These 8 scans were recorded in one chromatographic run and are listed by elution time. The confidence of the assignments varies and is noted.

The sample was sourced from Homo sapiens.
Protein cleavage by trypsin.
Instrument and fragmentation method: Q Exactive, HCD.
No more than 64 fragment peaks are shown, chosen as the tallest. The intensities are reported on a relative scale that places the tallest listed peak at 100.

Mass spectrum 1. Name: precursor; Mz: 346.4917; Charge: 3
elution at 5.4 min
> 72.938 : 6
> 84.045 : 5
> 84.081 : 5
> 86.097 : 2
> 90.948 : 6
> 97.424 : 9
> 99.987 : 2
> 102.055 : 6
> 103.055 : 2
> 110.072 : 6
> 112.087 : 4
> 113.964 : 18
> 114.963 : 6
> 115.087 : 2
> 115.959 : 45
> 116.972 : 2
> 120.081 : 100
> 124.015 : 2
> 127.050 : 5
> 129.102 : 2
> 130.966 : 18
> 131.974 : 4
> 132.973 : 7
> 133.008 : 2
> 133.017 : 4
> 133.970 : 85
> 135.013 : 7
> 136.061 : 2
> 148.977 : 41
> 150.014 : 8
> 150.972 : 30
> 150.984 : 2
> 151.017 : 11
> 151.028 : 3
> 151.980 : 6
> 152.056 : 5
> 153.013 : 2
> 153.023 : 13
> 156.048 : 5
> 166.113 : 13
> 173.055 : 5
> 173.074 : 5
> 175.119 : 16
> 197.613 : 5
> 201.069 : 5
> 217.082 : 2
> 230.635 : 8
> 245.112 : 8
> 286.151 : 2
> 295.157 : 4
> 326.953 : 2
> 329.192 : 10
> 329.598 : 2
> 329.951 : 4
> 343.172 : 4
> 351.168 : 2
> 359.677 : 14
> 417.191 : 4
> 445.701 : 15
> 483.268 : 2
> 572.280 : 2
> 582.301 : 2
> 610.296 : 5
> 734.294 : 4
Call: FGDEEERR (0.99)
Modifications: none
Chemical formula: C42H64N14O17
Calculated monoisotopic mass: 1036.4574 Da
Backbone bonds with an ion: 7 of 7
Taxon: Homo sapiens
Measured neutral mass: 1036.453 Da
Termini: one end was not made by the enzyme
Order not shown by the fragments: none
Ions assigned:
84.045: imm E-H2O
102.055: imm E
112.087: imm R-NH3
120.081: imm F
166.113: y_2++
175.119: y_1
230.635: y_3++
286.151: y_4-H2O++
295.157: y_4++
351.168: y_5-NH3++
359.677: y_5++
417.191: y_6++
445.701: y_7++
572.280: y_4-NH3

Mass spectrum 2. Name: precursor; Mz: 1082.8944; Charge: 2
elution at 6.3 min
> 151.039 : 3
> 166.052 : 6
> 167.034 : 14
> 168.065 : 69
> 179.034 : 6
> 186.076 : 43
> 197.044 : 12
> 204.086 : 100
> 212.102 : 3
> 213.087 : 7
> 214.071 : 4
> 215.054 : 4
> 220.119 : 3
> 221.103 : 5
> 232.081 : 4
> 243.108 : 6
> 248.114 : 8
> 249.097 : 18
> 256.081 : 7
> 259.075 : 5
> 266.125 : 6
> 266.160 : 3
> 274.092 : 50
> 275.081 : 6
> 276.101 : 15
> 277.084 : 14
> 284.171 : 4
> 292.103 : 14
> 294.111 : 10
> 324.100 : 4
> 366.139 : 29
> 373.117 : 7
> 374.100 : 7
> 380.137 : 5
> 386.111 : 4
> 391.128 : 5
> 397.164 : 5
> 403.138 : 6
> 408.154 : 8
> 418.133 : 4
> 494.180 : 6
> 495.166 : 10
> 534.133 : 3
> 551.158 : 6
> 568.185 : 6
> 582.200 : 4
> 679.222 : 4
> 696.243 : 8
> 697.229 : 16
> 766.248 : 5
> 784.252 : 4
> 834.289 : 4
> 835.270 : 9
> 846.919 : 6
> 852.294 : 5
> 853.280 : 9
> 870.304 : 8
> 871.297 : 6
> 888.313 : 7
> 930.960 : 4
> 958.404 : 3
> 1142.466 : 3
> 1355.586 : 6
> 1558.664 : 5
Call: QHMDSDSSPSSSSTYC[+57.0215]NQM[+15.9949] (0.90)
Modifications: carbamidomethylation on C16 and oxidation on M19
Chemical formula: C82H125N25O38S3
Calculated monoisotopic mass: 2163.7779 Da
Backbone bonds with an ion: 7 of 18
Taxon: Homo sapiens
Measured neutral mass: 2163.774 Da
Termini: one end was not made by the enzyme
Order not shown by the fragments: Q1-H2, D4-S8, P9-Y15
Ions assigned:
166.052: y_1
248.114: b_2-H2O
249.097: b_2-NH3
266.125: b_2
276.101: y_2-H2O
277.084: y_2-NH3
294.111: y_2
380.137: b_3-NH3
391.128: y_3-NH3
397.164: b_3
403.138: internal-C[+57.0215]NQ
408.154: y_3
494.180: b_4-H2O
495.166: b_4-NH3
551.158: y_4-NH3
568.185: y_4
582.200: b_5-NH3
696.243: b_6-H2O
697.229: b_6-NH3
784.252: b_7-NH3
870.304: b_8-H2O
888.313: b_8

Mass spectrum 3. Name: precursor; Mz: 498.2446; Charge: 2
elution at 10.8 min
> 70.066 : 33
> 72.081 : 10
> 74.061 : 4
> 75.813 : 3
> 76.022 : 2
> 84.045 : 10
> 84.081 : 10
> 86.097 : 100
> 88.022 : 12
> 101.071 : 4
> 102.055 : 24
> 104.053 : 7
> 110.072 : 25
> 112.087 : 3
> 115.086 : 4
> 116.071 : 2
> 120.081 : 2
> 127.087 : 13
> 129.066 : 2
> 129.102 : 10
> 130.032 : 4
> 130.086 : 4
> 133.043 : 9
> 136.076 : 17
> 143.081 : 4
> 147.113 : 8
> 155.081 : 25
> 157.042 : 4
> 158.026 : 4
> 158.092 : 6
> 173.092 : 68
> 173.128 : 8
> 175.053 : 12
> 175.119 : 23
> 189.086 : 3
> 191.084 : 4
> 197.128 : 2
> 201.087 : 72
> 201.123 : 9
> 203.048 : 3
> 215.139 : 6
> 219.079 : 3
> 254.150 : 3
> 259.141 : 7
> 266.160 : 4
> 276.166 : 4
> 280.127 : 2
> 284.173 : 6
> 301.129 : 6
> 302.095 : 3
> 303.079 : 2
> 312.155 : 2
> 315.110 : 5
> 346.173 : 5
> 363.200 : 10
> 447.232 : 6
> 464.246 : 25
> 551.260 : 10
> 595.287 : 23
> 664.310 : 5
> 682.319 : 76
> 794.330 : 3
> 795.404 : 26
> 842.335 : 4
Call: AEISMTSTR (0.99)
Modifications: none
Chemical formula: C39H70N12O16S
Calculated monoisotopic mass: 994.4753 Da
Backbone bonds with an ion: 7 of 8
Taxon: Homo sapiens
Measured neutral mass: 994.475 Da
Termini: one end was not made by the enzyme
Order not shown by the fragments: A1-E2
Ions assigned:
74.061: imm T
84.045: imm E-H2O
86.097: imm L/I
102.055: imm E
104.053: imm M
112.087: imm R-NH3
158.092: y_1-NH3
173.092: a_2
173.128: internal-IS-CO
175.119: y_1
189.086: internal-TS
191.084: internal-SM-CO
201.087: b_2
201.123: internal-IS
219.079: internal-SM
259.141: y_2-NH3
276.166: y_2
346.173: y_3-NH3
363.200: y_3
464.246: y_4
595.287: y_5
664.310: y_6-H2O
682.319: y_6
795.404: y_7

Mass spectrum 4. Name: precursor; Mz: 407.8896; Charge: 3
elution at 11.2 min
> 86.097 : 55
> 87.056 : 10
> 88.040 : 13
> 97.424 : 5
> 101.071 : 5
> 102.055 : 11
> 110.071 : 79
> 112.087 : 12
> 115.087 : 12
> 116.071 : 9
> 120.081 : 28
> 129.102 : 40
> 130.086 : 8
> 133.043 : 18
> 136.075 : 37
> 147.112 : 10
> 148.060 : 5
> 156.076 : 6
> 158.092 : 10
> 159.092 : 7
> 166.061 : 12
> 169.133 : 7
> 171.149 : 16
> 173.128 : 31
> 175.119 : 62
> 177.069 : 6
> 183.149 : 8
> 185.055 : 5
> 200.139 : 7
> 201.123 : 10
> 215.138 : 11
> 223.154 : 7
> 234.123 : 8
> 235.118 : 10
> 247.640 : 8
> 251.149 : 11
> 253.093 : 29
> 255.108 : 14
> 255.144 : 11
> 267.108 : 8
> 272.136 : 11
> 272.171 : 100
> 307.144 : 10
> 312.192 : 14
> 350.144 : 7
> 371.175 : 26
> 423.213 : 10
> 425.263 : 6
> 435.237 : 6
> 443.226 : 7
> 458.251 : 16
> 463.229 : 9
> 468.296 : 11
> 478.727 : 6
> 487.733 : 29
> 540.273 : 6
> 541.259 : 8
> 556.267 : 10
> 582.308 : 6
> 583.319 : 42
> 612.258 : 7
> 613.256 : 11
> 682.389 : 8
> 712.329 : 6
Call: AKNEPVDRPPV (0.90)
Modifications: none
Chemical formula: C53H88N16O17
Calculated monoisotopic mass: 1220.6513 Da
Backbone bonds with an ion: 7 of 10
Taxon: Homo sapiens
Measured neutral mass: 1220.647 Da
Termini: one end was not made by the enzyme
Order not shown by the fragments: A1-K2, N3-E4, P10-V11
Ions assigned:
87.056: imm N
88.040: imm D
102.055: imm E
112.087: imm R-NH3
200.139: b_2
215.138: y_2
312.192: y_3
443.226: b_4
468.296: y_4
540.273: b_5
583.319: y_5
682.389: y_6

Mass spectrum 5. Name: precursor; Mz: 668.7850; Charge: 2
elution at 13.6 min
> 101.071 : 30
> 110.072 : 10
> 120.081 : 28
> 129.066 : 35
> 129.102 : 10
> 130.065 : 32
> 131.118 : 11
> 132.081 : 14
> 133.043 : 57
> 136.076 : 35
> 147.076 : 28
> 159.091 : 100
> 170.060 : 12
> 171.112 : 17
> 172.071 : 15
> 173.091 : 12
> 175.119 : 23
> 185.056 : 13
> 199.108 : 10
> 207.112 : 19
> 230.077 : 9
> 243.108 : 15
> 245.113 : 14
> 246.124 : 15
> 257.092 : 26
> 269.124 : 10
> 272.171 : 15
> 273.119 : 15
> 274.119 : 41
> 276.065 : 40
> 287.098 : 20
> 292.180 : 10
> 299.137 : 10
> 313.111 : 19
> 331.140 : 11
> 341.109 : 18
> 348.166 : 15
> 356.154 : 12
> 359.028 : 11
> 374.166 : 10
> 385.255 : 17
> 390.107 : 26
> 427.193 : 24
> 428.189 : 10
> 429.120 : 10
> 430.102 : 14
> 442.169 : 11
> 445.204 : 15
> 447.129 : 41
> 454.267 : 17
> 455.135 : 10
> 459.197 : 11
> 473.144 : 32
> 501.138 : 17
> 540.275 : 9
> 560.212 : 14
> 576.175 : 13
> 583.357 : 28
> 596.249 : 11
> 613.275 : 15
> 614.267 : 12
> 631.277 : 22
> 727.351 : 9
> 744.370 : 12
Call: WSGQTAIC[+57.0215]DNGAG (0.99)
Modifications: carbamidomethylation on C8
Chemical formula: C54H81N17O21S
Calculated monoisotopic mass: 1335.5514 Da
Backbone bonds with an ion: 6 of 12
Taxon: Homo sapiens
Measured neutral mass: 1335.555 Da
Termini: one end was not made by the enzyme
Order not shown by the fragments: W1-S2, T5-A6, C8-G11, A12-G13
Ions assigned:
101.071: imm Q
129.066: y_2-H2O
133.043: imm C(cam)
147.076: y_2
159.091: imm W
243.108: internal-NGA
246.124: a_2
273.119: internal-SGQ
274.119: b_2
287.098: internal-DNG
331.140: b_3
374.166: internal-SGQT
390.107: internal-C[+57.0215]DN
442.169: b_4-NH3
447.129: internal-C[+57.0215]DNG
459.197: b_4
576.175: y_6-NH3
613.275: b_6-H2O
614.267: b_6-NH3
631.277: b_6
727.351: b_7-NH3
744.370: b_7

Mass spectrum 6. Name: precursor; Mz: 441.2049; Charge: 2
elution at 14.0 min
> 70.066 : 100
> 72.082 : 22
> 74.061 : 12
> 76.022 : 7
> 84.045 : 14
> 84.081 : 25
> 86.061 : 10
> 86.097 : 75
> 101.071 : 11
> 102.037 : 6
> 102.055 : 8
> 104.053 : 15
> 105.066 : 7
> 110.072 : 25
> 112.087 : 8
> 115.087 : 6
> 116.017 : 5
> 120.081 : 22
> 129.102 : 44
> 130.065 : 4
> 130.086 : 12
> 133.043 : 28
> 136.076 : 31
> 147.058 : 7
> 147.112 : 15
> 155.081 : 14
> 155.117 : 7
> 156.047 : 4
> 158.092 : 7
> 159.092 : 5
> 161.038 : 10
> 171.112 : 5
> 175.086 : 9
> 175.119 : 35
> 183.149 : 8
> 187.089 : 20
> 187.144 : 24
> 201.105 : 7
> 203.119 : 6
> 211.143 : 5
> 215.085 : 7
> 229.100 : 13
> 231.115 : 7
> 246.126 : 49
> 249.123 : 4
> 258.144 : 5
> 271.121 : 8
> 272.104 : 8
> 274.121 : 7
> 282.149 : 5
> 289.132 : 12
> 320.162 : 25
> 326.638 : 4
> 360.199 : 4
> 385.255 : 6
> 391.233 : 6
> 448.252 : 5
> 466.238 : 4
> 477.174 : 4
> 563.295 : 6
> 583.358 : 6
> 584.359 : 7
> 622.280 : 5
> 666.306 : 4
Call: no confident match
Measured neutral mass: 880.395 Da

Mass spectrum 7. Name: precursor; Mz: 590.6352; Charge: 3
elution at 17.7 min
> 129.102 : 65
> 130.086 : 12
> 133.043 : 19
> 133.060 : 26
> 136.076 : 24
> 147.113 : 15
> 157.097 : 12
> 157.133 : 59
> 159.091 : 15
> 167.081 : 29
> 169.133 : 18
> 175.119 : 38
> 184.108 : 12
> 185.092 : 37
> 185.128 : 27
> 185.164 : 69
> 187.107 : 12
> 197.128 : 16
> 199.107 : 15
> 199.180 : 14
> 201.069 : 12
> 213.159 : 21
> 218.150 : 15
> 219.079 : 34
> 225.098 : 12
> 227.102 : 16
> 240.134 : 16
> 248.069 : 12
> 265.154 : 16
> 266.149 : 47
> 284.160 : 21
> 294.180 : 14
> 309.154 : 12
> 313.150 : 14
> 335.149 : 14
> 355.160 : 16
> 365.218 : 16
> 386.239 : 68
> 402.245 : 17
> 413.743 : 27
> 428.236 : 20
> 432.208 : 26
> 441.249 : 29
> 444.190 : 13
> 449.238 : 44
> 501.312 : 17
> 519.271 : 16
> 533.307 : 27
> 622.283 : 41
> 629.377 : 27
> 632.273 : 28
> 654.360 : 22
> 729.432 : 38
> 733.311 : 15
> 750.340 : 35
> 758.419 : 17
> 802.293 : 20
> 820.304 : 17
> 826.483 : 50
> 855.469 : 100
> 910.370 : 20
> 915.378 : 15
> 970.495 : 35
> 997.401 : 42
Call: STKDPCPSQPPVFPAAK (0.99)
Modifications: none
Chemical formula: C79H124N20O24S
Calculated monoisotopic mass: 1768.8818 Da
Backbone bonds with an ion: 8 of 16
Taxon: Homo sapiens
Measured neutral mass: 1768.884 Da
Order not shown by the fragments: S1-D4, P5-C6, P7-Q9, P11-V12, P14-A15
Ions assigned:
129.102: y_1-H2O
130.086: y_1-NH3
147.113: y_1
218.150: y_2
365.218: y_7++
386.239: y_4
413.743: y_8++
432.208: b_4
533.307: y_5
632.273: b_6
729.432: y_7
826.483: y_8

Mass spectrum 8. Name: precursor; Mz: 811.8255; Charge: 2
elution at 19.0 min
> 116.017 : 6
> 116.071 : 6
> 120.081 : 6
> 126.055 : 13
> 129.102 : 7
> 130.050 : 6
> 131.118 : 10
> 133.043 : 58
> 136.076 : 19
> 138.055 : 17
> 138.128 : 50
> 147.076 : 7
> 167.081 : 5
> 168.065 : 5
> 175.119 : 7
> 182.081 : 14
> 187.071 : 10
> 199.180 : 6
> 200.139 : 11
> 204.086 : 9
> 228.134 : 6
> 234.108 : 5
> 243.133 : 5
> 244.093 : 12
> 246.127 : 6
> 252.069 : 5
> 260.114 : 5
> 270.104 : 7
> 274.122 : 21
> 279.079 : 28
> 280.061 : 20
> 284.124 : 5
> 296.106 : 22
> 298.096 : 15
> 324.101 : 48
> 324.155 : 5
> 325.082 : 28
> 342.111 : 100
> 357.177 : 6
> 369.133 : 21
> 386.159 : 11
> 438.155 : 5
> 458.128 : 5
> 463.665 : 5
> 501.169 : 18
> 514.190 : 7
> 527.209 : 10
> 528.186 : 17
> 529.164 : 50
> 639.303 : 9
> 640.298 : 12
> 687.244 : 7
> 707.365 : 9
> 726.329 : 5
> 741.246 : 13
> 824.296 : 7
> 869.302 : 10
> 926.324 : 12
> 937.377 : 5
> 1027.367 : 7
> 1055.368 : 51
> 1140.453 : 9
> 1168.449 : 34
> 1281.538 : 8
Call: AC[+57.0215]HC[+57.0215]PDAGGELIC[+57.0215]Y (0.99)
Modifications: carbamidomethylation on C2, carbamidomethylation on C4 and carbamidomethylation on C13
Chemical formula: C66H99N19O23S3
Calculated monoisotopic mass: 1621.6323 Da
Backbone bonds with an ion: 9 of 13
Taxon: Homo sapiens
Measured neutral mass: 1621.636 Da
Termini: one end was not made by the enzyme
Order not shown by the fragments: A1-H3, P5-D6, A7-G8
Ions assigned:
133.043: imm C(cam)
136.076: imm Y
182.081: y_1
244.093: internal-DAG
284.124: internal-PDA
324.101: y_2-H2O
342.111: y_2
357.177: internal-GGEL
369.133: b_3
458.128: internal-C[+57.0215]HC[+57.0215]
463.665: b_9++
501.169: a_4
527.209: internal-PDAGGE
528.186: b_10++
529.164: b_4
741.246: b_6
869.302: b_8
926.324: b_9
1027.367: a_10
1055.368: b_10
1140.453: a_11
1168.449: b_11
1281.538: b_12